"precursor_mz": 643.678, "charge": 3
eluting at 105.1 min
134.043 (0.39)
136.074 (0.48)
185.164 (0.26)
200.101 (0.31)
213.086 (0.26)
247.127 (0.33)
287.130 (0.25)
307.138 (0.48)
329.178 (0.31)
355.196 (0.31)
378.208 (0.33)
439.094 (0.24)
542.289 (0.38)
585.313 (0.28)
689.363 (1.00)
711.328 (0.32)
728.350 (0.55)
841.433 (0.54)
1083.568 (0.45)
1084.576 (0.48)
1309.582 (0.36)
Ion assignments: 134.043 [y1 +D] | 247.127 [y2 +L] | 200.101 [b2 +QA] | 728.350 [b7] | 841.433 [b8 +L] | 711.328 [b7-NH3] | 287.130 [GASA internal] | 329.178 [VTQ internal]
Top hit: QAAVTQELLEIISGASALD
Conf.: 90%
Elemental formula: C83H141N21O31
Theoretical neutral mass: 1928.0102 Da
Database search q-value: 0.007
Species: Phaeodactylum tricornutum
Observed mass: 1928.012 Da

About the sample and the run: The analysed material came from Phaeodactylum tricornutum. The sample: material: cells. Protease used: trypsin. Spectra from Q Exactive Plus.